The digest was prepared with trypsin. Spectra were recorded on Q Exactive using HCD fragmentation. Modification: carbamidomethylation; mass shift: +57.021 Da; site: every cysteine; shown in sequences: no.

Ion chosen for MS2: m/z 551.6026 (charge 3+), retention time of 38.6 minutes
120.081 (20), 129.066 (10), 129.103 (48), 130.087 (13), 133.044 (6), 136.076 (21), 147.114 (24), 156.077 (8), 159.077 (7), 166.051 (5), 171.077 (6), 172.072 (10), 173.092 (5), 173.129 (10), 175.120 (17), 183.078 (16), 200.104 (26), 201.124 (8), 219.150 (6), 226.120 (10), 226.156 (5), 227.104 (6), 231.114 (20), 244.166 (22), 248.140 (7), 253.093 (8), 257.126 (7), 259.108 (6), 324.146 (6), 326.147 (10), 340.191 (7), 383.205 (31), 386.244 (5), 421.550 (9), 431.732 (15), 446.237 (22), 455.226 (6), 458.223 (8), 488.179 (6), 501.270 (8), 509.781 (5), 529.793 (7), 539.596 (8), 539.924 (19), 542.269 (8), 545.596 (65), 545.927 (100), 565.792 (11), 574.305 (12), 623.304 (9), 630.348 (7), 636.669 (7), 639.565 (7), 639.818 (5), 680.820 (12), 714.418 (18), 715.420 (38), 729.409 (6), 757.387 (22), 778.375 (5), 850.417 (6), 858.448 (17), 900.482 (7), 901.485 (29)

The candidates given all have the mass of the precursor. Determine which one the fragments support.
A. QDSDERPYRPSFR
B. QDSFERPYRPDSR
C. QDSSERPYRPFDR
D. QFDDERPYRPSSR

QFDDERPYRPSSR, option D. The b and y ion matches total 1 for A, 1 for B, 1 for C and 6 for D.

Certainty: 0.98
Assigned peaks: 545.927 = prec-NH3³⁺, 545.596 = prec-H2O³⁺, 383.205 = y6²⁺, 446.237 = y4, 136.076 = immonium Y, 120.081 = immonium F, 175.120 = y1, 431.732 = y7²⁺, 574.305 = y9²⁺, 680.820 = y11-NH3²⁺, 565.792 = y9-NH3²⁺, 421.550 = y10³⁺, 623.304 = y10-NH3²⁺, 501.270 = y8-NH3²⁺, 248.140 = a2, 259.108 = b2-NH3, 488.179 = b4-H2O, 509.781 = y8²⁺